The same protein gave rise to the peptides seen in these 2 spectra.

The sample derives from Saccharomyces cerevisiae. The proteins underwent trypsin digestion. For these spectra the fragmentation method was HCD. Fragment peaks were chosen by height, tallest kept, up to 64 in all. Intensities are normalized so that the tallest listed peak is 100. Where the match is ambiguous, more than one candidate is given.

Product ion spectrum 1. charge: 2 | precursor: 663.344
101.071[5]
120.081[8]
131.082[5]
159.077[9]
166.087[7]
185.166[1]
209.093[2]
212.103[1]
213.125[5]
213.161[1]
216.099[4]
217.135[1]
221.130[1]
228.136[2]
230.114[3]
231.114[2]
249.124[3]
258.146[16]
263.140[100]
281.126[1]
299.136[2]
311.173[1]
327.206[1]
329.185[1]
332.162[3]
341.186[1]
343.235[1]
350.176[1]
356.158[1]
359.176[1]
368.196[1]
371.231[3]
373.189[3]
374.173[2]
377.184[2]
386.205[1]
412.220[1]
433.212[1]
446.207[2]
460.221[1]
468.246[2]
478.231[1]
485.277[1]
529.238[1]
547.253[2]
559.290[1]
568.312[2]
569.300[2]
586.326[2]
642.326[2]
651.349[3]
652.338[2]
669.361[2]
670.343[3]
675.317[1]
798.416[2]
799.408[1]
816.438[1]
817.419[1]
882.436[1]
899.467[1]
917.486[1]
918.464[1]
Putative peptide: SAVLNTTFTQPF
Chance of being right: 99%
Fragment annotation:
263.14	y2
258.15	b3
159.08	b2
120.08	imm(F)
166.09	y1
131.08	a2
101.07	imm(Q)
216.10	internal NT
373.19	y3-H2O
371.23	b4
249.12	internal TF
670.34	b7-NH3
230.11	internal TQ
669.36	b7-H2O
586.33	b6
568.31	b6-H2O
377.18	internal FTQ
231.11	internal TF-H2O
228.14	internal LN
374.17	y3-NH3
468.25	b5-NH3
569.30	b6-NH3
359.18	internal FTQ-H2O
329.19	internal LNT
221.13	internal TF-CO
817.42	b8-NH3
478.23	internal TFTQ
311.17	internal LNT-H2O
485.28	b5
213.16	internal VL
185.17	internal VL-CO
327.21	internal VLN
918.46	b9-NH3
212.10	internal TQ-H2O
343.24	a4
917.49	b9-H2O

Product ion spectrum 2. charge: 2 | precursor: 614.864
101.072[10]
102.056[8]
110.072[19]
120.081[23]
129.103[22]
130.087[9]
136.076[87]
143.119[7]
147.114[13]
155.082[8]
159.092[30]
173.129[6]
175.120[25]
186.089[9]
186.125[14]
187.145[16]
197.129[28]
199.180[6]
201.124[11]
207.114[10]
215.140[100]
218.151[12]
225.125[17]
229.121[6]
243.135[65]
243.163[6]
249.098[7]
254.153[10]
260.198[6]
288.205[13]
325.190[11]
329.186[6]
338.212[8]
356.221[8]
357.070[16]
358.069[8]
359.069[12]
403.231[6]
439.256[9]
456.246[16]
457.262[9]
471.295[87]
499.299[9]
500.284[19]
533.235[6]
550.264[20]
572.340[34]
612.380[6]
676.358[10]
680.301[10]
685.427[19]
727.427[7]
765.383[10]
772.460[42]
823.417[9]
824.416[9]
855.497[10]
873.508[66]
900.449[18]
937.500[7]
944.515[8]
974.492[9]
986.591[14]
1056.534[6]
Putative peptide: ELITSLTPGVAK
Chance of being right: 99%
Fragment annotation:
215.14	a2
471.30	y5
873.51	y9
243.14	b2
772.46	y8
572.34	y6
129.10	y1-H2O
685.43	y7
225.13	b2-H2O
986.59	y10
147.11	y1
218.15	y2
325.19	internal PGVA
201.12	y2-NH3
254.15	internal PGV
439.26	b4-H2O
130.09	y1-NH3
338.21	b3-H2O
155.08	internal PG
356.22	b3
102.06	a1

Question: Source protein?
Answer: Non-selective voltage-gated ion channel 1 (POR1, P04840).

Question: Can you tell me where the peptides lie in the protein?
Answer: ELITSLTPGVAK (97-108), SAVLNTTFTQPF (109-120).

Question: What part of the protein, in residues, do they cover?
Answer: Covered residues: 24/283 (8%).